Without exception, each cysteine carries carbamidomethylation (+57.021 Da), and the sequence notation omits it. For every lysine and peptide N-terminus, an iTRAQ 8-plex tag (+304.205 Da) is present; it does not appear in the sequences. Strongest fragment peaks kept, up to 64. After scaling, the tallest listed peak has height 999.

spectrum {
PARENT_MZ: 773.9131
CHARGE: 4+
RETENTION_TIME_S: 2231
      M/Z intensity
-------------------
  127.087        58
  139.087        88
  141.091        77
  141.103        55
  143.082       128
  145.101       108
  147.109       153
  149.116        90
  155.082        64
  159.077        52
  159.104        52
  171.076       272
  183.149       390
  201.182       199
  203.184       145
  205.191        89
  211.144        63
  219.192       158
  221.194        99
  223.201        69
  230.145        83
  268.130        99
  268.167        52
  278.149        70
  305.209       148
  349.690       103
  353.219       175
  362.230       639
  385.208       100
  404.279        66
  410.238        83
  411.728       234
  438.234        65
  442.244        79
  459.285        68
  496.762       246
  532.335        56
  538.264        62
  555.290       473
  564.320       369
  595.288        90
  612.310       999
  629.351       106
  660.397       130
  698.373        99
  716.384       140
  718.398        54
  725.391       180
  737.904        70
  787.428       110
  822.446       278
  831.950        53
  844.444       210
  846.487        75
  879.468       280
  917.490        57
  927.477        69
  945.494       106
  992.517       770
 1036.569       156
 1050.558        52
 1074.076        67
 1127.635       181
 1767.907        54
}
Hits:
1. GPP(ox)GSAGTPGKDGLNGLP(ox)GPIGP(ox)P(ox)GPR (65%)
2. GPP(ox)GSAGTPGKDGLNGLP(ox)GPIGPP(ox)GP(ox)R (5%)
Too few site-determining ions to place the modification firmly.
Identified fragments (best match): 127.09 is int. PG-CO; 143.08 is int. P(ox)G-CO; 155.08 is int. PG; 159.08 is int. SA; 171.08 is int. P(ox)G; 183.15 is int. PI-CO; 211.14 is int. PI; 268.13 is int. PP(ox)G; 268.17 is int. GPI; 278.15 is y5++; 362.23 is b1; 411.73 is y8++; 438.23 is int. P(ox)GPIG; 442.24 is y4; 459.29 is b2; 496.76 is y10++; 538.26 is y5-NH3; 555.29 is y5; 595.29 is y6-NH3; 612.31 is y6; 629.35 is b4; 698.37 is b5-H2O; 716.38 is b5; 725.39 is y7; 787.43 is b6; 822.45 is y8; 844.44 is b7; 879.47 is y9; 927.48 is b8-H2O; 945.49 is b8; 992.52 is y10

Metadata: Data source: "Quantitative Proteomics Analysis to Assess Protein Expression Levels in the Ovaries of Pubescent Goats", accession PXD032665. Sample organism: Capra hircus. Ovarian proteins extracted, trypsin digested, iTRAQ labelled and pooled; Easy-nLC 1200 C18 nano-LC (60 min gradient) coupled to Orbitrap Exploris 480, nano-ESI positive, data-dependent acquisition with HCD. Sample conditions: strain: Anhui white goat; material: ovary; itraq mix: prepubertal and pubertal ovaries. The protease used was trypsin.